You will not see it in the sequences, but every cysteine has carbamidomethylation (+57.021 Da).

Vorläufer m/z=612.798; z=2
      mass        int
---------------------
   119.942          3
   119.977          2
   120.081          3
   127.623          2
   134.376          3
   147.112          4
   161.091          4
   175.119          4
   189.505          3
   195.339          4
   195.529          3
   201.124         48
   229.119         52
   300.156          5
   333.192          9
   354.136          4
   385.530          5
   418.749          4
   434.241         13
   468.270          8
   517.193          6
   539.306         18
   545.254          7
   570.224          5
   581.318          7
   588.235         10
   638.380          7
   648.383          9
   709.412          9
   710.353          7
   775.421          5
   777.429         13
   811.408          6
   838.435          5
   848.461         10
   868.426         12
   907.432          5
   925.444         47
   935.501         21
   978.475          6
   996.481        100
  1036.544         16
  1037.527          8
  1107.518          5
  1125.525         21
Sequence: VEAGGTEFTWK [very strong]
PTMs: none; Chemical formula: C56H81N13O18; Explained intensity: 62%; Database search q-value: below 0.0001; From protein: Polyribonucleotide nucleotidyltransferase (pnp, A0A0D8FYI0); Protein positions: 197-207; Neutral mass: 1223.581 Da; Order not fixed by the main ion series: E7-F8
Fragment assignments:
- 120.081: F immonium
- 147.112: y1
- 201.124: a2
- 229.119: b2
- 300.156: b3
- 333.192: y2
- 434.241: y3
- 710.353: y5
- 811.408: y6
- 868.426: y7
- 907.432: y8-H2O
- 925.444: y8
- 978.475: y9-H2O
- 996.481: y9
- 1107.518: y10-H2O
- 1125.525: y10

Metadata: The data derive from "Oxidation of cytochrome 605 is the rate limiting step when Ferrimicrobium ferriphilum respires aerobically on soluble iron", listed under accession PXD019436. Sample origin: Ferrimicrobium acidiphilum DSM 19497. Cleavage enzyme: trypsin. The spectra come from Orbitrap Fusion, and fragmentation was by HCD.